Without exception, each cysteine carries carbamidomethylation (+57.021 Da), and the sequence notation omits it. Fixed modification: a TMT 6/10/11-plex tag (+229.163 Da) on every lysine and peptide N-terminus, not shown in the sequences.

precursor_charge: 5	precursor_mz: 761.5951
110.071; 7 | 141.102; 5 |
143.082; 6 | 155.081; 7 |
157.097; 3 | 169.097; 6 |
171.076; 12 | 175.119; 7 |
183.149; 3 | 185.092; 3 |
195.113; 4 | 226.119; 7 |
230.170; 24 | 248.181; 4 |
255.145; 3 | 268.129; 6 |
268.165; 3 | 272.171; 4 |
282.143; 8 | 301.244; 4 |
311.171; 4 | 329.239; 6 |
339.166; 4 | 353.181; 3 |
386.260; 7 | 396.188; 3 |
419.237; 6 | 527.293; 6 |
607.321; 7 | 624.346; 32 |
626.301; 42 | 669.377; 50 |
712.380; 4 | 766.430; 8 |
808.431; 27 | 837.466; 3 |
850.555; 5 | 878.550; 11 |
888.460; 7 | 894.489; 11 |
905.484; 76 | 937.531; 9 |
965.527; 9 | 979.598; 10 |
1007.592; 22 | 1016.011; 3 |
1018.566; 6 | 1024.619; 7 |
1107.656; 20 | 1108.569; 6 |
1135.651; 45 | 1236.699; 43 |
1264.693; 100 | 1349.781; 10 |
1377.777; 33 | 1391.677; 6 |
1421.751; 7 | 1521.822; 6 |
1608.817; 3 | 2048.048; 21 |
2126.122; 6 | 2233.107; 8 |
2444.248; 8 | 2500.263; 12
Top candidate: VGP(ox)P(ox)GPAGAP(ox)GPAGPLGEP(ox)GKEGPP(ox)GLRGDP(ox)GSHGR
Conf.: 35%
Alternatives: none of these, 65%
Annotation: Imm-H at 110.07, y1+ at 175.12, int. GPA at 226.12, tag ion at 230.17, int. P(ox)GP at 268.13, int. GPL at 268.17, a1+ at 301.24, b1+ at 329.24, int. P(ox)GPA at 339.17, b2+ at 386.26, int. P(ox)GPAG at 396.19, y6+ at 626.30, b5+ at 669.38, b6+ at 766.43, b7+ at 837.47, b8+ at 894.49, a9+ at 937.53, b9+ at 965.53, y18-NH3++ at 1016.01, y14+ at 1391.68, y18+ at 2048.05, y22+ at 2444.25

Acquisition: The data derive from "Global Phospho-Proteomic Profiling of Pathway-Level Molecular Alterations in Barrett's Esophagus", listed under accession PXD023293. Sample source (organism): Homo sapiens. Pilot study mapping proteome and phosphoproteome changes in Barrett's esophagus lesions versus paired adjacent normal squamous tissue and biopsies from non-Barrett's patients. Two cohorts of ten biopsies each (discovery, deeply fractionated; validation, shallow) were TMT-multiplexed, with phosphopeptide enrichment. Conditions of this sample: material: esophageal biopsy; multiplexed: Barrett's esophagus, paired adjacent normal and non-Barrett's control biopsies. enzyme=trypsin. Source instrument: Q Exactive HF-X. Processing: isotope clusters collapsed and converted to charge 1; other peaks left as measured.